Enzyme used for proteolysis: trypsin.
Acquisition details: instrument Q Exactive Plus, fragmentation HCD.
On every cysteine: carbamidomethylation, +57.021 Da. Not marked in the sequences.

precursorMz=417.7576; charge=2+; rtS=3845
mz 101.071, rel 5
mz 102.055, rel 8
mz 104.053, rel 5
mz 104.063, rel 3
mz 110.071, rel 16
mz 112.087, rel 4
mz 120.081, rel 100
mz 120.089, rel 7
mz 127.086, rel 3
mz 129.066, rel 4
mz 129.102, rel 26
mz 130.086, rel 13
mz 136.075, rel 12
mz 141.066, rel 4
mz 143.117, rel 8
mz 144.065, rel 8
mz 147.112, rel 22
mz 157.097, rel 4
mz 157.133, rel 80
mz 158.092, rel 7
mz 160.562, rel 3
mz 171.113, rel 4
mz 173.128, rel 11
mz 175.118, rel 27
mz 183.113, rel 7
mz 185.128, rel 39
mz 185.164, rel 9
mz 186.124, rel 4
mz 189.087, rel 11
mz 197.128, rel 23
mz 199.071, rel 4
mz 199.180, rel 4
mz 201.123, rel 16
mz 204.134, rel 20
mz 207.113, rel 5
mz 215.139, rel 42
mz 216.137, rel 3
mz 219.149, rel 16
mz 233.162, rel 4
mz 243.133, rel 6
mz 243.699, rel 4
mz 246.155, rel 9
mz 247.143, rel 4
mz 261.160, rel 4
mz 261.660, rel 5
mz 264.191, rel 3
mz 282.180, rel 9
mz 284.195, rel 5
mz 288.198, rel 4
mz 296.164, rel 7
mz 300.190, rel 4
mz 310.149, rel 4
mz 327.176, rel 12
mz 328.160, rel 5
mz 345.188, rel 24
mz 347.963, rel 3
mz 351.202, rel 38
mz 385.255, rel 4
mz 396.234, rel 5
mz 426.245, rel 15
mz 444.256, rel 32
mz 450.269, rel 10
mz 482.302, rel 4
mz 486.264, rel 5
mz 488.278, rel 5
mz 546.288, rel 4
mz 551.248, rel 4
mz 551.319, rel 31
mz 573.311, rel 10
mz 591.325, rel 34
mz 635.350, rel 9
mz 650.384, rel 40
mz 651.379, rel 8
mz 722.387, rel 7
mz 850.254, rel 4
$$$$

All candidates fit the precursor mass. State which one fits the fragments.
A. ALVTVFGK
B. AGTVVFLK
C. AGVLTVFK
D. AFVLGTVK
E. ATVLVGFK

A fits best.

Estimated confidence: 0.99
Interpreted peaks: 147.112 is y1, 204.134 is y2, 351.202 is y3, 450.269 is y4, 551.319 is y5, 650.384 is y6, 185.128 is b2, 284.195 is b3, 129.102 is y1-H2O, 130.086 is y1-NH3, 186.124 is y2-H2O, 157.133 is a2, 173.128 is internal VT-CO, 183.113 is internal VT-H2O, 201.123 is internal VT, 219.149 is internal VF-CO, 247.143 is internal VF, 282.180 is internal VTV-H2O, 300.190 is internal VTV, 120.081 is Imm-F